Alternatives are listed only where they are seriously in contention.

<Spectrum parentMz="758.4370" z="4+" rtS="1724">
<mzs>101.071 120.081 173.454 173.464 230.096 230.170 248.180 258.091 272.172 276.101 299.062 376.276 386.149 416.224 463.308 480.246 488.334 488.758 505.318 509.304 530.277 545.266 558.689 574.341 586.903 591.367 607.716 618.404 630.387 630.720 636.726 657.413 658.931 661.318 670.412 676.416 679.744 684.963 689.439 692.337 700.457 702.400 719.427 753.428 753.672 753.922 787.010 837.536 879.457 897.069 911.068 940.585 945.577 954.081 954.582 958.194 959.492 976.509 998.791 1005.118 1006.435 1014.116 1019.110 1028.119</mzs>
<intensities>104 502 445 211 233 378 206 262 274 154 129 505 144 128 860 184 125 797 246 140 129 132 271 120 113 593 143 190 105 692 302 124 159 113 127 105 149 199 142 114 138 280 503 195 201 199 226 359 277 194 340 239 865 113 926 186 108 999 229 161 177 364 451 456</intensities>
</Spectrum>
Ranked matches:
#1 [+229.1629]-DK[+229.1629]K[+229.1629]LPVGFTFSFPC[+57.0215]QQSK[+229.1629] [0.99]
Elemental formula: C129[13C]16H228N28[15N]4O35S
Calculated monoisotopic mass: 3029.7184 Da
Explained intensity: 62%
Bonds covered: 12 of 17
Protein's organism: Homo sapiens
Observed mass: 3029.719 Da
Peak annotations:
mz,ion
101.071,imm. Q
120.081,imm. F
230.096,int PC[+57.0215]-28
230.170,cleaved tag
258.091,int PC[+57.0215]
376.276,y1
386.149,int PC[+57.0215]Q
463.308,y2
480.246,y6-17^2
488.758,y6^2
558.689,b9^3
574.341,y3-17
586.903,b4^2
591.367,y3
607.716,b10^3
636.726,b11^3
684.963,b6^2
702.400,y4-17
719.427,y4
787.010,b8^2
837.536,b9^2
879.457,y5
911.068,b10^2
945.577,b11-18^2
954.582,b11^2
976.509,y6
1019.110,b12-18^2
1028.119,b12^2

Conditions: The sample was obtained from Homo sapiens. Conditions of this sample: material: sperm from semen; clinical group: normal. The digest was prepared with trypsin. Recorded with HCD fragmentation (instrument: Orbitrap Fusion).